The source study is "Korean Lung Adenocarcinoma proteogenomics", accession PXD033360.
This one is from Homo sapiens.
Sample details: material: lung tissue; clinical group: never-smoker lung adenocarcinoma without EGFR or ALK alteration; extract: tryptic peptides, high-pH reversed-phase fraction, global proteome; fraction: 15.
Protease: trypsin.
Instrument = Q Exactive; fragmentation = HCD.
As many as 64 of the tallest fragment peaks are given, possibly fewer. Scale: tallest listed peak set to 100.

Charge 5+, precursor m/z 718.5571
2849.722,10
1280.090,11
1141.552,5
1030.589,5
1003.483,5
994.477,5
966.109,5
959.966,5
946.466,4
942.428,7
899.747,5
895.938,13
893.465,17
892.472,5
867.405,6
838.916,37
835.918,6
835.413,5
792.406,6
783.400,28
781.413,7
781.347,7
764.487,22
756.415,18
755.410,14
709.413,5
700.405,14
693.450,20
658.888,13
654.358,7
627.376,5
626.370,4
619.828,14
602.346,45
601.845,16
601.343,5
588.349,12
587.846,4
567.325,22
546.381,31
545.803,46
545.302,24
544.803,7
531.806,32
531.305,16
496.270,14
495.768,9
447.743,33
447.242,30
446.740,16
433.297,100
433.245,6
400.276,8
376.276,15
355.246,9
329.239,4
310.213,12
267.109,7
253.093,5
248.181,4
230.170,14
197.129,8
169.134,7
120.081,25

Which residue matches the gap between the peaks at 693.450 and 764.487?
The match is alanine (A): gap 71.037, residue mass 71.037.

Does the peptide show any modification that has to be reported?
Yes, the peptide is modified: a TMT 6/10/11-plex tag on K29.

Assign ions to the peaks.
376.276 = y1 +K[TMT6plex]; 433.297 = y2 +G; 546.381 = y3 +L; 693.450 = y4 +F; 764.487 = y5 +A; 1030.589 = y7 +HE; 792.406 = y11^2; 835.918 = y12^2 +S; 355.246 = b3 +VVR; 567.325 = b5 +PD; 654.358 = b6 +S; 783.400 = b7 +E; 619.828 = b11^2; 838.916 = b15^2; 895.938 = b16^2 +N; 959.966 = b17^2 +Q; 1003.483 = b18^2 +S; 1280.090 = b22^2; 942.428 = b24^3 +HE; 966.109 = b25^3 +A; 994.477 = b18-H2O^2; 755.410 = a7; 253.093 = internal DH; 267.109 = internal HE; 120.081 = imm(F); 230.170 = tag ion

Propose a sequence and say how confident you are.
VVRPDSELGERPPEDNQSFQYDHEAFLGK[TMT6plex], very strong, 99%

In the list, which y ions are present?
y1, y2, y3, y4, y5, y7, y11 and y12.